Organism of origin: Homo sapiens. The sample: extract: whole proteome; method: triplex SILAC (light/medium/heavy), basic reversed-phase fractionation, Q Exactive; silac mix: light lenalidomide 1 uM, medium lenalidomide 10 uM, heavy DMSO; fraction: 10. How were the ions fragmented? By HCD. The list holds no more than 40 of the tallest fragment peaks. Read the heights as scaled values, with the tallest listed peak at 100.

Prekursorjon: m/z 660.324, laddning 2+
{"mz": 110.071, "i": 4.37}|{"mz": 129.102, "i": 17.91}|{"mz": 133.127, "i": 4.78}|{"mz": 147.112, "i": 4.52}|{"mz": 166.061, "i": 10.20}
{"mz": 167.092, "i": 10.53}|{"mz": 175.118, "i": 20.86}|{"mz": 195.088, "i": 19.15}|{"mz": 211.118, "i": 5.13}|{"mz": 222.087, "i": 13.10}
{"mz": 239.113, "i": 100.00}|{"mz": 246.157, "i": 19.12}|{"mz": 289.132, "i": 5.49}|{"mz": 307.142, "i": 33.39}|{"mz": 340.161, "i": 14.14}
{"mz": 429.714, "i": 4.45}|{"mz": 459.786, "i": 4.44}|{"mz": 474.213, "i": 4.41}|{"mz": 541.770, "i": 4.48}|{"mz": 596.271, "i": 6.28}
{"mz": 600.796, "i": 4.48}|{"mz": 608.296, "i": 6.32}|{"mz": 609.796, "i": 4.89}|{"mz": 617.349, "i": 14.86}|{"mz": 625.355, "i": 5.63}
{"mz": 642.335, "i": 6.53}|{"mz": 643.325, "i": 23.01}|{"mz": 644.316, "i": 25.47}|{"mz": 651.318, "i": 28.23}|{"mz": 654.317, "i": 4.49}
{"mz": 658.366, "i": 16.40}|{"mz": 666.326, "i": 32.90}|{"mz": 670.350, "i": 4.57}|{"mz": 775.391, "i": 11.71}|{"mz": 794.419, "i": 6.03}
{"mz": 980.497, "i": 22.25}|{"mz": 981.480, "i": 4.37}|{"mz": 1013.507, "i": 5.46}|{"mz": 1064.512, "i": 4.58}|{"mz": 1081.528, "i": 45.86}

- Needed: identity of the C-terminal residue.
  Residue: lysine (K).

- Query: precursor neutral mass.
  Subtract 1.00728 from the m/z and multiply the result by 2: 1318.633 Da.

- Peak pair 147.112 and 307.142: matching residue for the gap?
  The residue matching the gap of 160.030 is cysteine (C) with carbamidomethylation, residue mass 160.031.

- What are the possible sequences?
  THTGEKPYVC[Carbamidomethyl]K - high

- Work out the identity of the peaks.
  147.112 = y1, 307.142 = y2, 666.326 = y5, 794.419 = y6, 1081.528 = y9, 609.796 = y10++, 239.113 = b2, 340.161 = b3, 654.317 = b6, 1013.507 = b9, 129.102 = y1-H2O, 289.132 = y2-H2O, 1064.512 = y9-NH3, 600.796 = y10-H2O++, 211.118 = a2, 651.318 = parent-H2O++, 110.071 = H immonium

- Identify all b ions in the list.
  b2, b3, b6 and b9.

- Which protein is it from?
  Zinc finger protein 133 (ZNF133, P52736), residues 599 to 609 (other genes whose proteins hold it: 5).